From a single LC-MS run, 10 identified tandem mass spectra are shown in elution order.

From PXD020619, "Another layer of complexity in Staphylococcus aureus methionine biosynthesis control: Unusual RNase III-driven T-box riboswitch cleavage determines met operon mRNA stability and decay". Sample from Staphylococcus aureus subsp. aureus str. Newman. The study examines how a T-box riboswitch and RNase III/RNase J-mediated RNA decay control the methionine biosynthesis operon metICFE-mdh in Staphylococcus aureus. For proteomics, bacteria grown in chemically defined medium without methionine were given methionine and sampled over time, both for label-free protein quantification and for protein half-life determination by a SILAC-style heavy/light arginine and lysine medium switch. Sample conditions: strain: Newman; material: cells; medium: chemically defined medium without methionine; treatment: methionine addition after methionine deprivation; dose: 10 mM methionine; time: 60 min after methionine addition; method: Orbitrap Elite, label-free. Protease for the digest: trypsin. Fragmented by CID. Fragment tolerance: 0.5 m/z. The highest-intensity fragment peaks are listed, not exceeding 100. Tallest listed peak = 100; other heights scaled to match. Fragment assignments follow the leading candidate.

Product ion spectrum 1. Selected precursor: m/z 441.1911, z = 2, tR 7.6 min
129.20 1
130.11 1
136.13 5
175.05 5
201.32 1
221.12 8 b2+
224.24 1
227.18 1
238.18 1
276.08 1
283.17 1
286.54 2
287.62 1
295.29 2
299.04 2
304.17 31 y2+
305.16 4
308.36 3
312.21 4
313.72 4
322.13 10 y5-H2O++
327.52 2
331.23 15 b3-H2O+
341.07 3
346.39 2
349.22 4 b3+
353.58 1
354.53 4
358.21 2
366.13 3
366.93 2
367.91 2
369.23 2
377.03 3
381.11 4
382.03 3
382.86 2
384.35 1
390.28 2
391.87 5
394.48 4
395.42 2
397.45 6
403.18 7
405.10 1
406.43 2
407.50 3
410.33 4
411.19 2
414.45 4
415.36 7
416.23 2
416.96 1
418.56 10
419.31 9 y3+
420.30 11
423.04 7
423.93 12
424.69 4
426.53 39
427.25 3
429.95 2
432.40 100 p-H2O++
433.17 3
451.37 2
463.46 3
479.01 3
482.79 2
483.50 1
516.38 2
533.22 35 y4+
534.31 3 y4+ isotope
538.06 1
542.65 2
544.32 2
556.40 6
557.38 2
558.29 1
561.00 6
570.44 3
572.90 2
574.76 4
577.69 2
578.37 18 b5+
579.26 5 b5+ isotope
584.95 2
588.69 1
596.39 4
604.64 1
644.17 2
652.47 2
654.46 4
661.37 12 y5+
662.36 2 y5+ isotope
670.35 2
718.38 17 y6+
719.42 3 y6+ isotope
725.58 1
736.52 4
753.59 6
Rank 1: YGQNDER
Confidence: firm
Runners-up: n/a
Modifications: none
Formula: C35H52N12O15
Theoretical neutral mass: 880.3675 Da

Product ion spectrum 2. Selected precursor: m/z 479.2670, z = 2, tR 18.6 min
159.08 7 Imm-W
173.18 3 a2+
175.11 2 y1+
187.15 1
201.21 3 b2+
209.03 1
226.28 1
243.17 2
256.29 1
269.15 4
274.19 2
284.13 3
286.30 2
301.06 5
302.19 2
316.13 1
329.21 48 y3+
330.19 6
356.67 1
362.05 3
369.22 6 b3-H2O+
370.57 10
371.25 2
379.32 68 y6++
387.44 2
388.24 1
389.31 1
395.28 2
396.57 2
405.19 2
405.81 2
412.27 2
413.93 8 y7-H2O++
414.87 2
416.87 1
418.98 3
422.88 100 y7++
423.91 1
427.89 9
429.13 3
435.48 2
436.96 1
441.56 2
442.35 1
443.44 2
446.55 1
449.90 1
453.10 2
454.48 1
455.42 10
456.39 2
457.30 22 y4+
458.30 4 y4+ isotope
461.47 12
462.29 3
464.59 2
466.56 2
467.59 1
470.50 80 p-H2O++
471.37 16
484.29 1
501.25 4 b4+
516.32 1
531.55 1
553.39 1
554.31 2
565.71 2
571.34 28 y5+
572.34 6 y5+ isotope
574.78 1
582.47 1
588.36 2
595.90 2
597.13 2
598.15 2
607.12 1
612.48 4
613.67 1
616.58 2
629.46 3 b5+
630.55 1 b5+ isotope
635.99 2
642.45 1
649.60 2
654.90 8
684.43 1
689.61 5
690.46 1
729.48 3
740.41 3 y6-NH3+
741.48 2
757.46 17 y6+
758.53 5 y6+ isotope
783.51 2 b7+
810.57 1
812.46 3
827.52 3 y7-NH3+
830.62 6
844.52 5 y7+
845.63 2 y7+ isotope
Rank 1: ISWNKPGR
Confidence: firm
Runners-up: n/a
Modifications: none
Formula: C43H68N14O11
Theoretical neutral mass: 956.5192 Da

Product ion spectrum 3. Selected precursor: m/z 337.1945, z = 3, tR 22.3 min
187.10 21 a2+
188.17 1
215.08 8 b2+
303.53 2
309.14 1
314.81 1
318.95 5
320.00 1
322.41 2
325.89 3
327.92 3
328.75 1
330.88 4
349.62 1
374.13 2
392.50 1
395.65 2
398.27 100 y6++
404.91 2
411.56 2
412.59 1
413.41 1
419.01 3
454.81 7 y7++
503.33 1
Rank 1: TIYEISKR
Confidence: good
Runners-up: n/a
Modifications: none
Formula: C45H76N12O14
Theoretical neutral mass: 1008.5604 Da

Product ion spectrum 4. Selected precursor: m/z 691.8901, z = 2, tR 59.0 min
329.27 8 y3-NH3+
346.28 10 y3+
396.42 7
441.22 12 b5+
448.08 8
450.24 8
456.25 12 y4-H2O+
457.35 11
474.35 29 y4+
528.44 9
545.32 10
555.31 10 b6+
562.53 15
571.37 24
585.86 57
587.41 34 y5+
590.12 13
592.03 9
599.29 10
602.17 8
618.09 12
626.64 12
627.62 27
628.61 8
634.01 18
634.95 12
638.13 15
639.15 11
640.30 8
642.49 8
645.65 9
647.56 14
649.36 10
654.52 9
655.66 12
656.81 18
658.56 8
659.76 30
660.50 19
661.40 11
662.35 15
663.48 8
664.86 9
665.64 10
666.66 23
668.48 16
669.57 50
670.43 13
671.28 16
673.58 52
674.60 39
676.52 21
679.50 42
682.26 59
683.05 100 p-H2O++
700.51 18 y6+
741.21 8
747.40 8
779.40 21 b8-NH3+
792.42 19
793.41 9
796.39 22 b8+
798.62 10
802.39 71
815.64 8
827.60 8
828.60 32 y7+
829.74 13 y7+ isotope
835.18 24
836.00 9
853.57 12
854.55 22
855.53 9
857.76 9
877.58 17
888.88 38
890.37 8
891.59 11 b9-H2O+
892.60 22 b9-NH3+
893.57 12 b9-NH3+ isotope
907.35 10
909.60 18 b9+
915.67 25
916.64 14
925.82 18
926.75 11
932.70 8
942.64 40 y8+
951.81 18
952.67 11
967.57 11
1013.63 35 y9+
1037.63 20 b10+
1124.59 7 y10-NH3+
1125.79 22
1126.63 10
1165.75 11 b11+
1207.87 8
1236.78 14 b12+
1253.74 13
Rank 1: AGLQANQLLQQAK
Confidence: firm
Runners-up: n/a
Modifications: none
Formula: C59H103N19O19
Theoretical neutral mass: 1381.7678 Da

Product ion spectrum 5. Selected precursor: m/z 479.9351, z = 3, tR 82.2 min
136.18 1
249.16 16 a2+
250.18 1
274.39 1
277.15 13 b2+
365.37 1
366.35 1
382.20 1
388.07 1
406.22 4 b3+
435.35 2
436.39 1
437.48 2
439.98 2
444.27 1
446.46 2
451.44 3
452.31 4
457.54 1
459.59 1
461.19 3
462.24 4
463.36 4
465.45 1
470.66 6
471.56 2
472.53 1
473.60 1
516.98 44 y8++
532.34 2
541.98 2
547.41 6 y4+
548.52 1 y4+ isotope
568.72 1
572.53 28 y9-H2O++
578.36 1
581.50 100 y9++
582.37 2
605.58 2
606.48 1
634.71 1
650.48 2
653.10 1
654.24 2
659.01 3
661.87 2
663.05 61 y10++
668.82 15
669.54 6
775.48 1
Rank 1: IYEPFLQPFRK
Confidence: firm
Runners-up: n/a
Modifications: none
Formula: C71H104N16O16
Theoretical neutral mass: 1436.7816 Da

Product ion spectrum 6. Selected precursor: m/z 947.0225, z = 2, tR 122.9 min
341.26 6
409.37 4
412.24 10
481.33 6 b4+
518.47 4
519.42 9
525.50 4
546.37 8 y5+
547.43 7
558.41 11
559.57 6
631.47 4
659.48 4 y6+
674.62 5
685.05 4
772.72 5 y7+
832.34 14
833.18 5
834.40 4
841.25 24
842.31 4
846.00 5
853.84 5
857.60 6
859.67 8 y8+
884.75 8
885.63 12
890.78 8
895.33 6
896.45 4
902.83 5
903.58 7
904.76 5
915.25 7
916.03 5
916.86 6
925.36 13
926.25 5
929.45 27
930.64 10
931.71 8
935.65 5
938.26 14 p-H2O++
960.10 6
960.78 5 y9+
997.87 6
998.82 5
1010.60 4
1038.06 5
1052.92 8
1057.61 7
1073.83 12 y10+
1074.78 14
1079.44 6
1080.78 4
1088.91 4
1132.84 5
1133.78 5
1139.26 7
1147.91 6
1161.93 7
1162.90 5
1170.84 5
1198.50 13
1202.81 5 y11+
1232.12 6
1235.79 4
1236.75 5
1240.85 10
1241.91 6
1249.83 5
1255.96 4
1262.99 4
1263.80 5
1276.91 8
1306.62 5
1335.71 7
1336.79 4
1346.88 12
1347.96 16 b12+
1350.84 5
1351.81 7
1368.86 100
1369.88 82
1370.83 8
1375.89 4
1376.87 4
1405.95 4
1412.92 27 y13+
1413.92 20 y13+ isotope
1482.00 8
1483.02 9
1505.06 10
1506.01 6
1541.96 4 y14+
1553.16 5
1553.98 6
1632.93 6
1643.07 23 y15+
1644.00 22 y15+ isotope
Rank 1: HITEPLELTSLLGNISR
Confidence: good
Runners-up: n/a
Modifications: none
Formula: C83H141N23O27
Theoretical neutral mass: 1892.0367 Da

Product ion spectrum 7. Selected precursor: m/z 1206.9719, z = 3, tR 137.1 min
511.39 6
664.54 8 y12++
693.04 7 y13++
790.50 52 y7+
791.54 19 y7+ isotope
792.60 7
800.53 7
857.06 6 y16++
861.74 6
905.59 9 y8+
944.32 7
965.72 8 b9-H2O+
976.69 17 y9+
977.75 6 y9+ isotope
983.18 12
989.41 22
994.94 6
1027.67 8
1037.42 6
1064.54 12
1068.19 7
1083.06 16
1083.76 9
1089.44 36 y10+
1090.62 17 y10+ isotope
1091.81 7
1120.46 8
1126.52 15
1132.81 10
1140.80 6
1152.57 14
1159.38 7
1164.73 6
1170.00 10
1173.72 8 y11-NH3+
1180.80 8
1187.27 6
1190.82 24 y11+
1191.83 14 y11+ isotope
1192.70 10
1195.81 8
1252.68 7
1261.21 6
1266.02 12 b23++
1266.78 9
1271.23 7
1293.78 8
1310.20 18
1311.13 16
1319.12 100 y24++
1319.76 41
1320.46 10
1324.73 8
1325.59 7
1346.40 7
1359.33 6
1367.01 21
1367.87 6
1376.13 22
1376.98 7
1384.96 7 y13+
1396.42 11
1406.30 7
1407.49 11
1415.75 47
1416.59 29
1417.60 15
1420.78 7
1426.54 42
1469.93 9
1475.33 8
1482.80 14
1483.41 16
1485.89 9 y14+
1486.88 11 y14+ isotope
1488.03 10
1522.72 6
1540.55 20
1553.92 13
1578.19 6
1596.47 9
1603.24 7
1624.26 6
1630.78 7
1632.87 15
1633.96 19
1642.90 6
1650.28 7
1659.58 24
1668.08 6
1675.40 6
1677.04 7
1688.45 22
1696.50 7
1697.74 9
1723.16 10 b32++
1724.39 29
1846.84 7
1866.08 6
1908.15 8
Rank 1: ILEGQDITLPELGRELENITGHTIADSTGEIKR
Confidence: good
Runners-up: n/a
Modifications: none
Formula: C155H260N44O55
Theoretical neutral mass: 3617.8901 Da

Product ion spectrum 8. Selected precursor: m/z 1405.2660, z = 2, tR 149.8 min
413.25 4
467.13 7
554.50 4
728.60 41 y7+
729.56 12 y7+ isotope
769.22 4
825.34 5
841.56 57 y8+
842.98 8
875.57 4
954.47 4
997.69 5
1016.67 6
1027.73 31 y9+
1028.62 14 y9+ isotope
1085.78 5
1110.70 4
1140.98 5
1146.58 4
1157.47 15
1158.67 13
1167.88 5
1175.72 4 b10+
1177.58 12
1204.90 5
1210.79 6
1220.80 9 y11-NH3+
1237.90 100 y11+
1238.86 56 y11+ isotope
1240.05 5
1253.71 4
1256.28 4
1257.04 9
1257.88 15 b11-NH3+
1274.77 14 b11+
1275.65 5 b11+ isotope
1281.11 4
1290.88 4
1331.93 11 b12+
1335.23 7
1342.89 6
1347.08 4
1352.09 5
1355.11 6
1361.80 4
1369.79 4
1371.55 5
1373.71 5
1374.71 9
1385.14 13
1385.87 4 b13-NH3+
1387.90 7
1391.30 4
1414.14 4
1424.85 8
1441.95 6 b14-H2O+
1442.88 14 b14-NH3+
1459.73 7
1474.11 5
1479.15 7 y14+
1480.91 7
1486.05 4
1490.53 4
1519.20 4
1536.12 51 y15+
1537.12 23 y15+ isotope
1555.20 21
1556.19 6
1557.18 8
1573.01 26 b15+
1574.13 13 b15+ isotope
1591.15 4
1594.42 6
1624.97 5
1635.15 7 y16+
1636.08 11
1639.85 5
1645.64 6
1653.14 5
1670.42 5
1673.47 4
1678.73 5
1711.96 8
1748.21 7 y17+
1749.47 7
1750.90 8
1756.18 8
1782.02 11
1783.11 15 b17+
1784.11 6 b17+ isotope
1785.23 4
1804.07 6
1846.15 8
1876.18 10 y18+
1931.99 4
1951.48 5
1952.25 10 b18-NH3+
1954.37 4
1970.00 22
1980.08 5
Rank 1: ELELFTNSQLVGAGLPLWLPNGATIR
Confidence: good
Runners-up: n/a
Modifications: none
Formula: C129H205N33O37
Theoretical neutral mass: 2808.5174 Da

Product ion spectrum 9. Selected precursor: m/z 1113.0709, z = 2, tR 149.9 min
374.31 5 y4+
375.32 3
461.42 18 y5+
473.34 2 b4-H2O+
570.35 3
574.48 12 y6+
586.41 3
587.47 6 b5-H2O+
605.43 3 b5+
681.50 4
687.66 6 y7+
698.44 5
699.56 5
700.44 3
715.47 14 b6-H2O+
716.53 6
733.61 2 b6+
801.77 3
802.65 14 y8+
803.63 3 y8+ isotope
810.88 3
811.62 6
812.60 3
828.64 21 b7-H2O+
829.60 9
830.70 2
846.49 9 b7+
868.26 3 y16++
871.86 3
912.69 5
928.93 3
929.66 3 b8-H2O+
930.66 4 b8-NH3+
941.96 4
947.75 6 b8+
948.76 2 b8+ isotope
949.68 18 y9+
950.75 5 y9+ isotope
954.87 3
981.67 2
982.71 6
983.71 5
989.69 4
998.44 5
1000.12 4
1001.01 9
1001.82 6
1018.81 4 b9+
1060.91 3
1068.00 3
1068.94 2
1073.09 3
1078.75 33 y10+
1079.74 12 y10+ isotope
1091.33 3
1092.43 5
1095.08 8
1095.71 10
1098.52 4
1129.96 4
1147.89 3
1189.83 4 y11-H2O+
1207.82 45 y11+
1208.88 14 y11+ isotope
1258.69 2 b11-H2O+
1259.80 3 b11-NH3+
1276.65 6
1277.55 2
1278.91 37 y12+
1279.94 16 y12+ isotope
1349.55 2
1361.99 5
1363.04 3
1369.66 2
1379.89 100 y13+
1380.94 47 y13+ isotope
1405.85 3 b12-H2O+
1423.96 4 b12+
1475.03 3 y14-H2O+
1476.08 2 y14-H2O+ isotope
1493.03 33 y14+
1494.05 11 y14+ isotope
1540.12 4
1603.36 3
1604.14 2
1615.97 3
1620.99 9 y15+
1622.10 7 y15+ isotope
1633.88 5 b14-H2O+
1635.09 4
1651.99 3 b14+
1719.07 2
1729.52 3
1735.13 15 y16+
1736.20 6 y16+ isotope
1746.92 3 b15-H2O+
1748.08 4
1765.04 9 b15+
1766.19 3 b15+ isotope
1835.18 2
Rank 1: ETLFNQITAEEFDLISGLGK
Confidence: firm
Runners-up: n/a
Modifications: none
Formula: C100H157N23O34
Theoretical neutral mass: 2224.1263 Da

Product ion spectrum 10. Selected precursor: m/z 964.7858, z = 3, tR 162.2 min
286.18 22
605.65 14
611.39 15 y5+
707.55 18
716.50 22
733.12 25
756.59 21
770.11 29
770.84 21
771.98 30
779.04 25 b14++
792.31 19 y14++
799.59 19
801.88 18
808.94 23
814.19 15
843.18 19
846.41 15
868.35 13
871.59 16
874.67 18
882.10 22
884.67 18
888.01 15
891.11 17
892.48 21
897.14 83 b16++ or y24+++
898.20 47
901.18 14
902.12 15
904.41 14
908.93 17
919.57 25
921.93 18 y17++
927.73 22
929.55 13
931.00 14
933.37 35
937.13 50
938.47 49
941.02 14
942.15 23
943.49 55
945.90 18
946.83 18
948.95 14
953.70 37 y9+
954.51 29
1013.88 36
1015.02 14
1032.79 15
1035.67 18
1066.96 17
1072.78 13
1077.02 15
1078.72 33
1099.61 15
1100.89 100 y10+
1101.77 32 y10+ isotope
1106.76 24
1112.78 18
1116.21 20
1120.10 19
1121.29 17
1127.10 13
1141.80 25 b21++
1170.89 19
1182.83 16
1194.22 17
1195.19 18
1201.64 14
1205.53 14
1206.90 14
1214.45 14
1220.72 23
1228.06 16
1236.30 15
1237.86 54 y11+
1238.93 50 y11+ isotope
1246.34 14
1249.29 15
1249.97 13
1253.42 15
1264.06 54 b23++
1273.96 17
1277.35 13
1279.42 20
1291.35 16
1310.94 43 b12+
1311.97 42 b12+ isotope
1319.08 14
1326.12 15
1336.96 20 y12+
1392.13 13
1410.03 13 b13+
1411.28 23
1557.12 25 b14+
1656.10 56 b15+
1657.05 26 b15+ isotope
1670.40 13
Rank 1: GFGFIEREDGSDVFVHFSAIAEDGYK
Confidence: firm
Runners-up: n/a
Modifications: none
Formula: C132H186N32O42
Theoretical neutral mass: 2891.3402 Da